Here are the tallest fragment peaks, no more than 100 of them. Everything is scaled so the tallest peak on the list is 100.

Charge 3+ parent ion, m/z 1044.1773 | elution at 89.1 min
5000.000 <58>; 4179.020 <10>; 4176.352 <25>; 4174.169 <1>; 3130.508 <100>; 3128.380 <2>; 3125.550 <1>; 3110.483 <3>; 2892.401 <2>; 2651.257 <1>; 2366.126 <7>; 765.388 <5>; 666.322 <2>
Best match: THLQDAVPMTLGQEFSGYTHQIAMGIER (uncertain, 60%)
Neutral mass: 3129.510 Da
Annotation:
666.32  b6
765.39  b7
2366.13  y21
2651.26  y24
2892.40  y26
3130.51  prec

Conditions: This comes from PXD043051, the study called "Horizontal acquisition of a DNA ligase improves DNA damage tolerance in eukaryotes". Organism: Adineta vaga. Experimental condition: material: whole animal soluble protein extract. The peptides come from proteins digested with trypsin. Mass spectrometer used: timsTOF Pro.